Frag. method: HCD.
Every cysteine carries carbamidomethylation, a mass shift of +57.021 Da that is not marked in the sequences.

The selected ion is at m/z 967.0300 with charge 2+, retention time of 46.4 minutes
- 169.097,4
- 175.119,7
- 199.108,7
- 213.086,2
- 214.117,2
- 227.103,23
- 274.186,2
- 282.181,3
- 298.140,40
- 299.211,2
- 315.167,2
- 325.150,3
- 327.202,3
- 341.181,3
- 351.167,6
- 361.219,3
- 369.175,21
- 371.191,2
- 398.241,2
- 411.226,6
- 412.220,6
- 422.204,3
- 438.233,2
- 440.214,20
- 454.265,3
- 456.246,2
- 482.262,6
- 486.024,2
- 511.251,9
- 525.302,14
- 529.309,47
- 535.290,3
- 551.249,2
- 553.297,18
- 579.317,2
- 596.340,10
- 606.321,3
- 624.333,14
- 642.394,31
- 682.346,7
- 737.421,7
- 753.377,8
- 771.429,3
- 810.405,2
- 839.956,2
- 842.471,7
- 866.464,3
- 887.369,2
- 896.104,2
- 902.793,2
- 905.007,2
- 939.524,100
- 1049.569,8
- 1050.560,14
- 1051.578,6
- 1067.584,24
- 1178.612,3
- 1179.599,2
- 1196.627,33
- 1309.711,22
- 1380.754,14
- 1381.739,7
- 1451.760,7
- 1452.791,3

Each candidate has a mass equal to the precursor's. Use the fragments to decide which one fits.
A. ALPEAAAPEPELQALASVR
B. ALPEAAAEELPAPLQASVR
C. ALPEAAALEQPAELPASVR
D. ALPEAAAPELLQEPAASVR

C = ALPEAAALEQPAELPASVR. Matched fragment ions of the b and y series: 11 for A, 12 for B, 19 for C and 11 for D.

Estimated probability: 0.90
Ion assignments:
175.119: y1
274.186: y2
361.219: y3
529.309: y5
642.394: y6
771.429: y7
842.471: y8
939.524: y9
1067.584: y10
1196.627: y11
1309.711: y12
1380.754: y13
282.181: b3
411.226: b4
482.262: b5
553.297: b6
624.333: b7
737.421: b8
866.464: b9
1049.569: y10-H2O
1050.560: y10-NH3
1178.612: y11-H2O
1179.599: y11-NH3
535.290: b6-H2O
606.321: b7-H2O
454.265: a5
525.302: a6
596.340: a7
169.097: int(PA)
199.108: int(PE-CO)
214.117: int(AAA)
227.103: int(PE)
298.140: int(PEA)
327.202: int(AAAL)
369.175: int(PEAA)
371.191: int(LEQ)
440.214: int(PEAAA)
579.317: int(PAELPA)